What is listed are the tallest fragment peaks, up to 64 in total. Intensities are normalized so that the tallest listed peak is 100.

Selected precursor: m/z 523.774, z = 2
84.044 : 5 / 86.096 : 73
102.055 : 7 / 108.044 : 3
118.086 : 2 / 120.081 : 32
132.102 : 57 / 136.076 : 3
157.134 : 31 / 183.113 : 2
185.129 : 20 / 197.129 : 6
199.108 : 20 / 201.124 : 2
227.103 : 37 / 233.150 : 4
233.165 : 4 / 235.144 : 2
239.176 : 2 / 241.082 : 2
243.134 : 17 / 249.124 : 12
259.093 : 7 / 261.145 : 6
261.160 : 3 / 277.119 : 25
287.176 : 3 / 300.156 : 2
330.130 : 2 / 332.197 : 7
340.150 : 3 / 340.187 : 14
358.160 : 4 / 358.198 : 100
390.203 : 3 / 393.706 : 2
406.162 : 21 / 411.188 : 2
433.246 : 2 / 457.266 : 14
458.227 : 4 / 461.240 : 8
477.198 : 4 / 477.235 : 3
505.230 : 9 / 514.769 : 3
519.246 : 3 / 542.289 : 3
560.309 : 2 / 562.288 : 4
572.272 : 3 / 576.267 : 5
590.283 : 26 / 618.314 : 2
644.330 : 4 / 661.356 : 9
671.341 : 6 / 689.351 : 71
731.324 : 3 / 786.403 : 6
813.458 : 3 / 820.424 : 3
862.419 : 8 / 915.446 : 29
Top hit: ALFEEVPEL
Match probability: 99%
Also possible: -
PTMs: none
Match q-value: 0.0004
Measured neutral mass: 1045.533 Da
Residues the ladder does not order: A1-L2
Peak identities:
ion	m/z
imm. E-H2O	84.044
imm. L/I	86.096
imm. E	102.055
imm. F	120.081
y(1)	132.102
a(2)	157.134
b(2)	185.129
VP internal	197.129
PE-CO internal	199.108
PE internal	227.103
LF-CO internal	233.165
EE-H2O internal	241.082
y(2)-H2O	243.134
FE-CO internal	249.124
EE internal	259.093
y(2)	261.145
LF internal	261.160
FE internal	277.119
b(3)	332.197
EEV-H2O internal	340.150
y(3)-H2O	340.187
EEV internal	358.160
y(3)	358.198
LFE internal	390.203
FEE internal	406.162
a(4)	433.246
y(4)	457.266
b(4)	461.240
FEEV internal	505.230
precursor-H2O²⁺	514.769
LFEE internal	519.246
a(5)	562.288
b(5)-H2O	572.272
b(5)	590.283
a(6)	661.356
b(6)-H2O	671.341
b(6)	689.351
b(7)	786.403
y(7)	862.419
b(8)	915.446

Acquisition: The sample was sourced from Homo sapiens. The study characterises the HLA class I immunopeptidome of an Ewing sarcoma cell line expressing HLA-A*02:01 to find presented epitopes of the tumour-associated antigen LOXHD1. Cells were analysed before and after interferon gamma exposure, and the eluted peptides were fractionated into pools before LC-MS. Experimental condition: run type: fraction series; strain: SK-N-MC expressing HLA-A*02:01; material: cells; health: Ewing sarcoma; treatment: interferon gamma; dose: 100 IU/mL; time: 24 h; extract: HLA class I peptides (bb7.2 immunoprecipitation); fraction: 10. The workflow contained no protease digestion step. Fragmentation was carried out by HCD, with Orbitrap Fusion as the instrument.